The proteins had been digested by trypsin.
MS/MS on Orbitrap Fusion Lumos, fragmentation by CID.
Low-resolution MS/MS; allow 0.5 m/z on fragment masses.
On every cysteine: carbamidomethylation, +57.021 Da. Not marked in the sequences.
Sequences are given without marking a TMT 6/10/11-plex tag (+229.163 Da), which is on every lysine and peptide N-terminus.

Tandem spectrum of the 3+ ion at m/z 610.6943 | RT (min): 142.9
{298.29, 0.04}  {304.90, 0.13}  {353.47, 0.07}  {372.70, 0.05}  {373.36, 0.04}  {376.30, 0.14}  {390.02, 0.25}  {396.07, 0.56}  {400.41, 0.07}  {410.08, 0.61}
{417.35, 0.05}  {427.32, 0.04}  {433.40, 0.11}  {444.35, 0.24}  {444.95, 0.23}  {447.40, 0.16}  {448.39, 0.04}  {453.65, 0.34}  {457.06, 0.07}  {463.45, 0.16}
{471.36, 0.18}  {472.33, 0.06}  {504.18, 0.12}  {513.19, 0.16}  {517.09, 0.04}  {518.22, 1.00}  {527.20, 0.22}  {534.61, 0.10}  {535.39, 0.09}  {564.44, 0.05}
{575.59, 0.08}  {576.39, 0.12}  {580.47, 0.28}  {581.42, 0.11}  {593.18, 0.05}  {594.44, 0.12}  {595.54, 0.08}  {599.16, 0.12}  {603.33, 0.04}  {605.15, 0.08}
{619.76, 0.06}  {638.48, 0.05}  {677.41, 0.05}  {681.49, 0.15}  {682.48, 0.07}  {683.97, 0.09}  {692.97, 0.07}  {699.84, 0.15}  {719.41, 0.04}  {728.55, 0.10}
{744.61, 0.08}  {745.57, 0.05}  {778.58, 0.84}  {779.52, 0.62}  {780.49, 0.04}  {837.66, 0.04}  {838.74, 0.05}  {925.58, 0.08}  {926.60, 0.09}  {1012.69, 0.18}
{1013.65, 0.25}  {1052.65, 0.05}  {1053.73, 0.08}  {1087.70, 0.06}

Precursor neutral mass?
The calculation (m/z − 1.00728) × 3 returns 1829.061 Da.

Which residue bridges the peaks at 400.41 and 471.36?
The difference is 70.95, which corresponds to alanine (A), residue mass 71.04.

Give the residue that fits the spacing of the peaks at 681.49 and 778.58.
A gap of 97.09 fits proline (P), residue mass 97.05.

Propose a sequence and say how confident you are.
GIAHPISFPSFAK, 99%

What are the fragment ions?
b(4)^2+ 304.90; b(5)^2+ 353.47; y(1) 376.30; y(5)^2+ 390.02; b(2) 400.41; b(6)^2+ 410.08; b(7)-18^2+ 444.35; y(2) 447.40; y(2) 13C 448.39; b(7)^2+ 453.65; y(6)^2+ 463.45; b(3) 471.36; b(3) 13C 472.33; b(8)^2+ 527.20; b(9)^2+ 575.59; y(3)-18 576.39; a(4) 580.47; y(3) 594.44; prec-18^3+ 605.15; y(4) 681.49; y(4) 13C 682.48; y(5) 778.58; y(6) 925.58; y(7) 1012.69; b(8) 1052.65

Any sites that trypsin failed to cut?
It has none.